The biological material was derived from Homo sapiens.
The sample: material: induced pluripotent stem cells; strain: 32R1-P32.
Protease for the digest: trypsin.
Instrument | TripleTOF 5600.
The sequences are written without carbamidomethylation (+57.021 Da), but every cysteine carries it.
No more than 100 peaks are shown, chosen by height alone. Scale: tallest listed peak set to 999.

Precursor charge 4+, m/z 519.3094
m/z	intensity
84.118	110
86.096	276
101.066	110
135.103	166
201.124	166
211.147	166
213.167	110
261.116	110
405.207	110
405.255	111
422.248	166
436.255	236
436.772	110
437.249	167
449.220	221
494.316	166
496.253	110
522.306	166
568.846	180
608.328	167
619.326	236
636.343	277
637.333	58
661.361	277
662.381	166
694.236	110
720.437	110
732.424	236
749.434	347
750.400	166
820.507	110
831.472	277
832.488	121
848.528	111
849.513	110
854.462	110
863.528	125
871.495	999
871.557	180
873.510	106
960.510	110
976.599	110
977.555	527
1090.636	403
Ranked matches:
1. EVLASHLVQLIPILVNGMK: fairly high
Mods: none; Molecular formula: C95H164N24O25S; Error: +3.1 ppm; Matched intensity: 48%; Cleavages seen: 7 of 18; Protein: Transportin-2 (TNPO2, O14787); Protein positions: 289-307; Residues whose order the peaks leave open: E1-H6, V8-Q9, P12-I13, L14-V15, N16-K19
Identified fragments: 871.495 y8, 977.555 b9, 1090.636 b10, 661.361 y6, 831.472 b8-H2O, 86.096 imm. L/I, 436.255 y8²⁺, 619.326 b6-H2O, 449.220 y4, 437.249 int SHLV, 201.124 a2, 750.400 b7, 960.510 b9-NH3, 637.333 b6